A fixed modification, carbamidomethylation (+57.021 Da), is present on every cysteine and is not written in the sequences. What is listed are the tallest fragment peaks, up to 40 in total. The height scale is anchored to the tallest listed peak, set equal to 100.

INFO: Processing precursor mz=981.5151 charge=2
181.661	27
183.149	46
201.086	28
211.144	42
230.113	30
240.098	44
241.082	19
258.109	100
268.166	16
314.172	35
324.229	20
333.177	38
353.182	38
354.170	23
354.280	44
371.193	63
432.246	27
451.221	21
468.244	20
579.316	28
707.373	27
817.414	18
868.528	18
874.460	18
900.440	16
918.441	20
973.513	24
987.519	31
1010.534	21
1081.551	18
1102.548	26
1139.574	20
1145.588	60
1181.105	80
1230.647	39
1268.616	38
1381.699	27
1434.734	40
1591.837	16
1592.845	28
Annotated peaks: 333.177 = y3, 432.246 = y4, 579.316 = y5, 707.373 = y6, 1010.534 = y8, 1139.574 = y9, 1268.616 = y10, 1381.699 = y11, 1591.837 = y13, 258.109 = b2, 371.193 = b3, 468.244 = b4, 240.098 = b2-H2O, 241.082 = b2-NH3, 353.182 = b3-H2O, 354.170 = b3-NH3, 451.221 = b4-NH3, 230.113 = a2, 183.149 = internal LP-CO, 211.144 = internal LP, 324.229 = internal LPL, 1592.845 = y13 M+1
Peptide call: QELPLIEEW(+3.99)LQFVGEK [90%]
Molecular formula: C91H140N20O28 | Theoretical neutral mass: 1961.0146 Da | Error: +0.5 ppm | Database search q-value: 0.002 | Precursor neutral mass: 1961.016 Da

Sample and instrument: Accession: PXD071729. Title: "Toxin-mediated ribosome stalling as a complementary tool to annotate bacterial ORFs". Material from Mycobacterium tuberculosis H37Rv was analysed. Protease for the digest: trypsin. These spectra were measured on Orbitrap Eclipse.